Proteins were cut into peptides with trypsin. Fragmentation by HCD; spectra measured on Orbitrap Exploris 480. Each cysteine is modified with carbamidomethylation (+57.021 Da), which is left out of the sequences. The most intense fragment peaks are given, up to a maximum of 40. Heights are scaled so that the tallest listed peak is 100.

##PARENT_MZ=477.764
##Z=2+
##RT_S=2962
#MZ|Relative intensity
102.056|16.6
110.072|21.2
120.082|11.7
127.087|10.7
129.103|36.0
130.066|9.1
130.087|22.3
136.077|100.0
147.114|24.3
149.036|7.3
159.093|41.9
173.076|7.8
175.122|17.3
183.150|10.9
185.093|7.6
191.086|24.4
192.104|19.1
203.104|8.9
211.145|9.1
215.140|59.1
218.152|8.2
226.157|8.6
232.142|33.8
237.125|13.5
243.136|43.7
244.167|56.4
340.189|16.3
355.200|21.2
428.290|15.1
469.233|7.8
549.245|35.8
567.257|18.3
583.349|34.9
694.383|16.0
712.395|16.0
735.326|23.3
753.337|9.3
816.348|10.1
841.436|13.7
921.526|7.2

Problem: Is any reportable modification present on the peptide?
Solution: Negative.

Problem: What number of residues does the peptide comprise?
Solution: It has 8 residues.

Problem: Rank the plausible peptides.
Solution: LEEPIEPK
Estimated confidence: high, 99%

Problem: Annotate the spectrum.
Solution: 147.114 -> y1, 244.167 -> y2, 583.349 -> y5, 712.395 -> y6, 841.436 -> y7, 243.136 -> b2, 469.233 -> b4, 129.103 -> y1-H2O, 130.087 -> y1-NH3, 226.157 -> y2-H2O, 355.200 -> y3-H2O, 694.383 -> y6-H2O, 215.140 -> a2, 340.189 -> internal-EPI, 102.056 -> imm(E)

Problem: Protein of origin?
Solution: VWFC domain-containing protein (A0A8R2AMC1), residues 391 to 398 (not unique: other genes encoding it, 1).